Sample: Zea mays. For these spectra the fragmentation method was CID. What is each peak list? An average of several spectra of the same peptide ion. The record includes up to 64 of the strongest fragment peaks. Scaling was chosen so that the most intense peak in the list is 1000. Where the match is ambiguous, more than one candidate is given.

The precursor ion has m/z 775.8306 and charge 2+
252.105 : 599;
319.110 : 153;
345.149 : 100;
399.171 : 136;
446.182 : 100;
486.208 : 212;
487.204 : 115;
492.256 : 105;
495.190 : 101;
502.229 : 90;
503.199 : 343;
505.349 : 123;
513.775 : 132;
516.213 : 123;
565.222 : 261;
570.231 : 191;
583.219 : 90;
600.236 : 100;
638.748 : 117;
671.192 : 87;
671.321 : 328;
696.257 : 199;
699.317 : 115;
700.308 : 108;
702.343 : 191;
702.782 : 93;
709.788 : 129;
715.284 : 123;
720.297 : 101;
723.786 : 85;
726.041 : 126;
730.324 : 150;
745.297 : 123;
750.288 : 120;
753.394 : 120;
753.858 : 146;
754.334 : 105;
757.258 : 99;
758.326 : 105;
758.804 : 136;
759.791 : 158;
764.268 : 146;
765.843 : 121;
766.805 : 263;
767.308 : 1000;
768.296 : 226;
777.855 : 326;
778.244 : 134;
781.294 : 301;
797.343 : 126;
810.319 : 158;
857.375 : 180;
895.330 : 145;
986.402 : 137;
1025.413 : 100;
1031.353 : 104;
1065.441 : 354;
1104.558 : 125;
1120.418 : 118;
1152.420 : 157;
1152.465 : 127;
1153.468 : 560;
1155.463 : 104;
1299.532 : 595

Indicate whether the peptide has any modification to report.
Yes, namely carbamidomethylation on C10.

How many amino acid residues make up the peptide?
It has 13 residues.

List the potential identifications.
1. NHFSNVASEC[+57.0215]EEK [firm]

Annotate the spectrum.
252.105 b2, 399.171 b3, 486.208 b4, 487.204 b4 13C, 565.222 y4, 583.219 b5-NH3, 600.236 b5, 671.321 a6, 699.317 b6, 702.782 b12^2+, 709.788 y12-H2O^2+, 764.268 y6-NH3, 766.805 prec-H2O^2+, 767.308 prec-NH3^2+, 781.294 y6, 857.375 b8, 986.402 b9, 1065.441 y9, 1152.465 y10, 1299.532 y11

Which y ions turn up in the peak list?
y4, y6, y9, y10 and y11.

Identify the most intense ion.
m/z 767.308 is prec-NH3^2+: the whole peptide after loss of ammonia.

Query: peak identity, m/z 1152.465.
m/z 1152.465, ion y10, the last 10 residues (SNVASECEEK), charge 1+.

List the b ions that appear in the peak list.
b2, b3, b4, b5, b6, b8, b9 and b12.